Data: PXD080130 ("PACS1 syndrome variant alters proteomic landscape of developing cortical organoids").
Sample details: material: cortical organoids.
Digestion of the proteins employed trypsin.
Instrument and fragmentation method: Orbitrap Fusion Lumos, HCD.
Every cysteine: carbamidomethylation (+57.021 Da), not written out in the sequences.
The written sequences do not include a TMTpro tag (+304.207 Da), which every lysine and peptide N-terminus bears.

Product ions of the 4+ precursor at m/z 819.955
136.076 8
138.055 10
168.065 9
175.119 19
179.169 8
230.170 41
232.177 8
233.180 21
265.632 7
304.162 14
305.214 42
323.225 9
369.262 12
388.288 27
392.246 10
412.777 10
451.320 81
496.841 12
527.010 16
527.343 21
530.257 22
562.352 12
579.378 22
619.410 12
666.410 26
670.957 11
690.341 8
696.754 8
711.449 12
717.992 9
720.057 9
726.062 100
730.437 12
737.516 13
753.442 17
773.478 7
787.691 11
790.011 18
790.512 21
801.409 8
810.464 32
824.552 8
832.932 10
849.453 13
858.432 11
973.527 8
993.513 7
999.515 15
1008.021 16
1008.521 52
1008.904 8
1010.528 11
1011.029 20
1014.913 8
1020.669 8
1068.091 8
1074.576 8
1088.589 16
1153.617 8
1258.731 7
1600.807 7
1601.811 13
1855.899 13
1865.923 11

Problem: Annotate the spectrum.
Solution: imm(Y) at 136.076 | tag ion at 305.214 | b1(2+) at 369.262 | b2(2+) at 412.777 | y1 at 451.320 | y2-17 at 562.352 | y2 at 579.378 | y3 at 666.410 | b1 at 737.516 | y4 at 753.442 | b7-98(2+) at 790.011 | b7-98(2+)+i at 790.512 | y5 at 810.464 | b2 at 824.552 | y6 at 973.527 | b4 at 1020.669 | y7 at 1074.576 | y13 at 1600.807 | y13+i at 1601.811

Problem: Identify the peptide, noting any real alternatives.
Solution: KSPVGKS(+79.97)PPSTGSTYGSSQK
Match probability: 98%
Competing matches: nothing close

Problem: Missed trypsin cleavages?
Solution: Total missed: 2 (after K1 and K6).

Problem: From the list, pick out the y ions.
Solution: y1, y2, y3, y4, y5, y6, y7 and y13.